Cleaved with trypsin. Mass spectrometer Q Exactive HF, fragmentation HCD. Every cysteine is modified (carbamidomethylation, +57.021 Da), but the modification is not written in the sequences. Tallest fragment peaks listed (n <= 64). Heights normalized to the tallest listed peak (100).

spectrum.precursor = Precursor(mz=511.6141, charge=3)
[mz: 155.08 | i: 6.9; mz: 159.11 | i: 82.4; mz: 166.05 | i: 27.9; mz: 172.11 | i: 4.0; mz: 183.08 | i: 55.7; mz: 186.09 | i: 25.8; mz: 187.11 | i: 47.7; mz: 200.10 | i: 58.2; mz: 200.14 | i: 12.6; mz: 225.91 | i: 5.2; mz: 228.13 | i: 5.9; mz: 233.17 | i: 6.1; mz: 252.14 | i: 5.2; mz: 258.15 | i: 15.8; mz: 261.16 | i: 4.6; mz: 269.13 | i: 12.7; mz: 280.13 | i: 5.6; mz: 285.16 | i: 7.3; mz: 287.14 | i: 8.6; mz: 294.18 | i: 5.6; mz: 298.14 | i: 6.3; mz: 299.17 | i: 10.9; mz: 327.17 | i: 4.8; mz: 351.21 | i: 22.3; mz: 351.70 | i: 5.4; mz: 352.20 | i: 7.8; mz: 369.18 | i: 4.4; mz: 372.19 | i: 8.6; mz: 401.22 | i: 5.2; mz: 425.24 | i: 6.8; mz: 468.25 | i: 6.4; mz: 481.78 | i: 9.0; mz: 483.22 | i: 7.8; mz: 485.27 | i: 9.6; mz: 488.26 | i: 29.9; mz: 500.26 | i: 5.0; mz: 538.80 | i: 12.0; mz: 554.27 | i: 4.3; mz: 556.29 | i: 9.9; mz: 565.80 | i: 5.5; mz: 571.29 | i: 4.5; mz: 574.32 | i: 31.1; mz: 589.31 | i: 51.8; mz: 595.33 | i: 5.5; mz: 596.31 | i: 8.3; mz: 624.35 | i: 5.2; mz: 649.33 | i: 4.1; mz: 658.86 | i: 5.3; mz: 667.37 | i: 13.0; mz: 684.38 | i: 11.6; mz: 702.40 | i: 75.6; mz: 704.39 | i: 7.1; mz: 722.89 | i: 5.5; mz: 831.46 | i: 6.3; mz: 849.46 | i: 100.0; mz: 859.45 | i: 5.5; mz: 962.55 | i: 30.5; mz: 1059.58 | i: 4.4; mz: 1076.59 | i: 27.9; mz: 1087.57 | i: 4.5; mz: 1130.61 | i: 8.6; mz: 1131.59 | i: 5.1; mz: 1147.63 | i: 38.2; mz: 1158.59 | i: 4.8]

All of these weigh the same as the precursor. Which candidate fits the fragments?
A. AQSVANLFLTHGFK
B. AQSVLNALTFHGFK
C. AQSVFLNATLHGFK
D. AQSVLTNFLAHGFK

A fits best. Ion types: b and y; matched: 19 for A, 11 for B, 10 for C and 8 for D.

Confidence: 0.99
Ion assignments:
| m/z | ion |
|---|---|
| 294.18 | y2 |
| 351.21 | y3 |
| 488.26 | y4 |
| 589.31 | y5 |
| 702.40 | y6 |
| 351.70 | y6++ |
| 849.46 | y7 |
| 425.24 | y7++ |
| 962.55 | y8 |
| 481.78 | y8++ |
| 1076.59 | y9 |
| 538.80 | y9++ |
| 1147.63 | y10 |
| 574.32 | y10++ |
| 667.37 | y12++ |
| 200.10 | b2 |
| 287.14 | b3 |
| 571.29 | b6 |
| 684.38 | b7 |
| 831.46 | y7-H2O |
| 1130.61 | y10-NH3 |
| 565.80 | y10-NH3++ |
| 658.86 | y12-NH3++ |
| 722.89 | y13-NH3++ |
| 183.08 | b2-NH3 |
| 269.13 | b3-H2O |
| 369.18 | b4-NH3 |
| 172.11 | a2 |
| 159.11 | internal SV-CO |
| 186.09 | internal AN |
| 187.11 | internal SV |
| 200.14 | internal NL-CO |
| 228.13 | internal NL |
| 233.17 | internal LF-CO |
| 258.15 | internal SVA |
| 261.16 | internal LF |
| 285.16 | internal VAN |
| 299.17 | internal ANL |
| 372.19 | internal SVAN |